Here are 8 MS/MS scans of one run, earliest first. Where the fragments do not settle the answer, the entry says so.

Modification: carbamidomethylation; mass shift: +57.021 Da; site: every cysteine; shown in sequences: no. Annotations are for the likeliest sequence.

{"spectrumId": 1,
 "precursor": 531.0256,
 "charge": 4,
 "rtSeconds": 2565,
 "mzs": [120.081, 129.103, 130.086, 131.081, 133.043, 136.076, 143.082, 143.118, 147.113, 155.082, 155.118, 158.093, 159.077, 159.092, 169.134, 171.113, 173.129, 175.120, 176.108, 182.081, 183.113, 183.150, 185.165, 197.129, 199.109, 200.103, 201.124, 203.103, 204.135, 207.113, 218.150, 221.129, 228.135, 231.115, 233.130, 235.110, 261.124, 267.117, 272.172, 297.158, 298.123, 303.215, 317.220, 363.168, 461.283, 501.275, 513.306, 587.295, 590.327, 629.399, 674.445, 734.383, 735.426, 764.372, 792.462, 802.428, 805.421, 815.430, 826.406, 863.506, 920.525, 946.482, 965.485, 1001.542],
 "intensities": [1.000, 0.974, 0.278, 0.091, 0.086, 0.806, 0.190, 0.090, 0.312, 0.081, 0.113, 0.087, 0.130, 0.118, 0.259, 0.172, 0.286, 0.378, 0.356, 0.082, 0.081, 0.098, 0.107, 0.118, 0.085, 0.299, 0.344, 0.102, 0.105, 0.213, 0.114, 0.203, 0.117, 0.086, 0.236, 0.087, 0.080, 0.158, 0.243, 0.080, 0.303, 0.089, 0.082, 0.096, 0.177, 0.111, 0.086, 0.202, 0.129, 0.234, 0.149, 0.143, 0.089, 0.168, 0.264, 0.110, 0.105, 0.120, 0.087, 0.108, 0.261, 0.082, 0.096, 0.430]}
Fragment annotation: immonium F (120.081); y9 (1001.542); y1 (175.120); a2 (221.129); y4 (461.283); y5 (590.327); internal-GIG (228.135); y9^2+ (501.275); y7 (805.421); b18-NH3^2+ (965.485); y2 (303.215); y14^2+ (735.426); y1-NH3 (158.093); b2-H2O (231.115); immonium C(cam) (133.043)
Best candidate: FTENCGIGIKPVSQEGTKR
Estimated confidence: 0.90
Chemical formula: C90H149N27O30S; Theoretical neutral mass: 2120.0684 Da

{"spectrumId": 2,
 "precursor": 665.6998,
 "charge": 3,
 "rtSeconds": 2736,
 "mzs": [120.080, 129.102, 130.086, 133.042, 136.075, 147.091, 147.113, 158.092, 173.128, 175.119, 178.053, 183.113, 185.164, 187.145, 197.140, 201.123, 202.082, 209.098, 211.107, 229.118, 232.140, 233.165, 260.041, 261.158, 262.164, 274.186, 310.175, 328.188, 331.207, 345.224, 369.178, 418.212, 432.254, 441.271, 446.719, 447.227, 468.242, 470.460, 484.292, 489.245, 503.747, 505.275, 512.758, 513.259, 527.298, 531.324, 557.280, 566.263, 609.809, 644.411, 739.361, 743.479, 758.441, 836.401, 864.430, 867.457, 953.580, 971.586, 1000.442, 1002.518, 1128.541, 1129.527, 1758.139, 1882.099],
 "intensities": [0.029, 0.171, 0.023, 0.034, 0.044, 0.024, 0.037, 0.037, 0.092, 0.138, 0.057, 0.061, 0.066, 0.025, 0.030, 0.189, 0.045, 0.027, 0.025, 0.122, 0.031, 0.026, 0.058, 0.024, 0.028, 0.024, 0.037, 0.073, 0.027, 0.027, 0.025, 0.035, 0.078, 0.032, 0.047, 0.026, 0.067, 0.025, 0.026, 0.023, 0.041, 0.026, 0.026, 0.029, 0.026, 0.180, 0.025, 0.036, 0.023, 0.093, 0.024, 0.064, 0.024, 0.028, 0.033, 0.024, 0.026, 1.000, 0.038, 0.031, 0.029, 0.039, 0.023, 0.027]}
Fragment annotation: no ion series assigned
Best candidate: not identified

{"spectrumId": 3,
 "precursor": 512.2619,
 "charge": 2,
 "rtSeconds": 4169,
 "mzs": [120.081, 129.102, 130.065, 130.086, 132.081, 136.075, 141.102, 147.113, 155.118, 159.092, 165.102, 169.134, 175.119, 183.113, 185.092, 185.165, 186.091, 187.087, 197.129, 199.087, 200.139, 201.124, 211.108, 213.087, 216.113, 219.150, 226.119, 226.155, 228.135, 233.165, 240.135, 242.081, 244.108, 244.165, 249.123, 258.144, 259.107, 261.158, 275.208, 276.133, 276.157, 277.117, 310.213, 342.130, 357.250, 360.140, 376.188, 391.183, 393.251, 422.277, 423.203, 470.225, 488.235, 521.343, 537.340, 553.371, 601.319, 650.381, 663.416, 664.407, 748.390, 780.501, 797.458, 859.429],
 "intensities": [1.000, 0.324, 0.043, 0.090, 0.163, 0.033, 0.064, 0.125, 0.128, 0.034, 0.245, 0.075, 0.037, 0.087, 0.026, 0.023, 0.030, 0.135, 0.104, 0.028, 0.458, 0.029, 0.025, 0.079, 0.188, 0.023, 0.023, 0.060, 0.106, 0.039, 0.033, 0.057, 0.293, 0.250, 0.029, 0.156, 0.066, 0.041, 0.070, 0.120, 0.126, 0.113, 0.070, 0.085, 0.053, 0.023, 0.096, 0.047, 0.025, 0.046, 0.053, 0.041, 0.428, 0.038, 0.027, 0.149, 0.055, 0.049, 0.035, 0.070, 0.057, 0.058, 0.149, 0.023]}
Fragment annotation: immonium F (120.081); y4 (488.235); y1-H2O (129.102); y2-H2O (258.144); y2 (276.157); y1 (147.113); b2 (276.133); y1-NH3 (130.086); internal-PDE (342.130); b2-NH3 (259.107); y6 (748.390); y5 (601.319); b3 (423.203); y3 (391.183); y4-H2O (470.225)
Best candidate: FQFIPDEK
Estimated confidence: 0.98
Chemical formula: C49H70N10O14; Theoretical neutral mass: 1022.5073 Da

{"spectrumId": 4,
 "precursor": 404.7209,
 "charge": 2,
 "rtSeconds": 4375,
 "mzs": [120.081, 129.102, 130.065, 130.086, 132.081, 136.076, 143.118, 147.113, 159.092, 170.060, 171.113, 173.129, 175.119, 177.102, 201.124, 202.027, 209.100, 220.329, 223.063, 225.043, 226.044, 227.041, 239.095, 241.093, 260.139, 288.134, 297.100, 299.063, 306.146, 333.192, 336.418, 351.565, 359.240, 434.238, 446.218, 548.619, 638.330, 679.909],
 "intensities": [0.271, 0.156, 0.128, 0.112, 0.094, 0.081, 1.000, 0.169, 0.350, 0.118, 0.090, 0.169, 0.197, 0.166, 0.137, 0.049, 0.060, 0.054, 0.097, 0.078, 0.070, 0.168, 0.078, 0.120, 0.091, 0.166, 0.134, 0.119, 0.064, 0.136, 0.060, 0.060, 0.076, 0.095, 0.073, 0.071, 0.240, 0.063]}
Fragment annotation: a2 (143.118); immonium W (159.092); immonium F (120.081); y5 (638.330); y1 (147.113); internal-TW (288.134); y1-H2O (129.102); y2 (333.192); y1-NH3 (130.086); y3 (434.238); internal-TW-CO (260.139); b2 (171.113); internal-GFT (306.146)
Best candidate: GLGFTWK
Estimated confidence: 0.55

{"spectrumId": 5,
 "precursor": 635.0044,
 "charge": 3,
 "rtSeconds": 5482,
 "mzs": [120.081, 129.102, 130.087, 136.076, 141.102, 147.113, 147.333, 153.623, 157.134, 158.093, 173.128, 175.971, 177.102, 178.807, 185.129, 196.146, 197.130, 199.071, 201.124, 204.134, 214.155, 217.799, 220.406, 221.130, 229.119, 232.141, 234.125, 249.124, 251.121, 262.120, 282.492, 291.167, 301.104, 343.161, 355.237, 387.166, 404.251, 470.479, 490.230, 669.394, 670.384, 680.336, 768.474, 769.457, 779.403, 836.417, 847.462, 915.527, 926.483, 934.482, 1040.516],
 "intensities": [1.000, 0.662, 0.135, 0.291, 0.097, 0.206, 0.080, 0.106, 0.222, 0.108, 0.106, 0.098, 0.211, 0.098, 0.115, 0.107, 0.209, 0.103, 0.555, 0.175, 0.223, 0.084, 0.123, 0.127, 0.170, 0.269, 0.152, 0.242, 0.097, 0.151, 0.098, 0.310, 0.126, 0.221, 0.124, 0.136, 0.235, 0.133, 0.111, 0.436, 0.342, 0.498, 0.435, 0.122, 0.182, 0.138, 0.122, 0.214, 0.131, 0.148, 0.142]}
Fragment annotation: y1-H2O (129.102); b6 (670.384); y3 (291.167); y4 (404.251); a2 (157.134); y1 (147.113); y2 (204.134); y9 (934.482); y1-NH3 (130.087); y8 (847.462); b7 (769.457); b2 (185.129)
Best candidate: ALKIEDVEASSENIISGK
Estimated confidence: 0.99
Chemical formula: C81H139N21O31; Theoretical neutral mass: 1901.9946 Da
Probable co-eluting peptide: DINFVYIGDGR/2 at m/z 634.82, with b2 (229.119); y2 (232.141); b3 (343.161); b4 (490.230); y6 (680.336); y7 (779.403); y9 (1040.516)

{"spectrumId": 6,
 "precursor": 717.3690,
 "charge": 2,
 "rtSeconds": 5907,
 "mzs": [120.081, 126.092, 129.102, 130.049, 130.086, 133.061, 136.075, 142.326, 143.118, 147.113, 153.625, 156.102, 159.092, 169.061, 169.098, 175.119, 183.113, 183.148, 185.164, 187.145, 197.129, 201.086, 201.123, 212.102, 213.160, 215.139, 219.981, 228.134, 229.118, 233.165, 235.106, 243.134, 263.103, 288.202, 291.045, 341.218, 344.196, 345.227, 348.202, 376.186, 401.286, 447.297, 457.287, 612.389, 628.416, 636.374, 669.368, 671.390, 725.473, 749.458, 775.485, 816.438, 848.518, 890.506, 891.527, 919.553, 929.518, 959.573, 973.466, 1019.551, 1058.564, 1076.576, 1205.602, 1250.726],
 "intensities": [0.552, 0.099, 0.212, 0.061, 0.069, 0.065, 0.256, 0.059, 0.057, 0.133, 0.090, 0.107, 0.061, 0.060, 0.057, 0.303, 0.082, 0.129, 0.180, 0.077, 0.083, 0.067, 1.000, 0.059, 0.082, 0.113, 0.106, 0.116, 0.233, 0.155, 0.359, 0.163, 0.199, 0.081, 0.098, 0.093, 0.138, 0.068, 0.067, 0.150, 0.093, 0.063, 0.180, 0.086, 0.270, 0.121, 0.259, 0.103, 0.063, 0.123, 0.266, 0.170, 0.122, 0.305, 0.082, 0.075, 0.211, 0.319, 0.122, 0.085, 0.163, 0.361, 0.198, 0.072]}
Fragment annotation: a2 (201.123); immonium F (120.081); y10 (1076.576); y8 (890.506); y1 (175.119); y6 (628.416); y7 (775.485); b2 (229.118); y11 (1205.602); y10-H2O (1058.564); internal-GAV (228.134); internal-GAVI (341.218); y3 (401.286); y9 (1019.551); y2 (288.202)
Best candidate: DIEGEDFGAVIIR
Estimated confidence: 0.99
Chemical formula: C63H100N16O22; Theoretical neutral mass: 1432.7198 Da

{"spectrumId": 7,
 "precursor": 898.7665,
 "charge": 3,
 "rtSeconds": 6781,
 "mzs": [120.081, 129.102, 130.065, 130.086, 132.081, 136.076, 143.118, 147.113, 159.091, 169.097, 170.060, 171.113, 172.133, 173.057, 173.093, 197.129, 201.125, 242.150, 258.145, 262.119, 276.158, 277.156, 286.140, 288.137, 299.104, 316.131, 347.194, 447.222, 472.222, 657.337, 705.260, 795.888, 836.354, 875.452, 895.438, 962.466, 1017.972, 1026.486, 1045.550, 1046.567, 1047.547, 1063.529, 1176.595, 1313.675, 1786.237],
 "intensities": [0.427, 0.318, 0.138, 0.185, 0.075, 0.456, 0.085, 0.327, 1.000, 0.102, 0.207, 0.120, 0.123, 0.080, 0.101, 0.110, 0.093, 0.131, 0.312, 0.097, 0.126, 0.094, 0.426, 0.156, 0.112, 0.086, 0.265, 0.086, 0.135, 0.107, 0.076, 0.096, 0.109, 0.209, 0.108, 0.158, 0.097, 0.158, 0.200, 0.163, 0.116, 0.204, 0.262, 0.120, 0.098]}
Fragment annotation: no ion series assigned
Best candidate: not identified

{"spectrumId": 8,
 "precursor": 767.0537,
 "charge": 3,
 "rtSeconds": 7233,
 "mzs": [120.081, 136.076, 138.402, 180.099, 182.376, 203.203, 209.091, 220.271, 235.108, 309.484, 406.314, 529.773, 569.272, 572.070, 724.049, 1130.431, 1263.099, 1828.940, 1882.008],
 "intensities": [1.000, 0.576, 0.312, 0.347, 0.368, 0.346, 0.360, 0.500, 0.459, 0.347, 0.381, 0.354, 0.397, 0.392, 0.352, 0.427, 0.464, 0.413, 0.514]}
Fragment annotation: no ion series assigned
Best candidate: no reliable match

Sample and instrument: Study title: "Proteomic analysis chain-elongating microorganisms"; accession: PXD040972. Sample conditions: organism: Clostridium kluyveri-dominated enrichment culture; material: cell pellet; medium: mineral medium. For digestion, trypsin was used. Spectra were acquired by HCD fragmentation; the instrument was Q Exactive.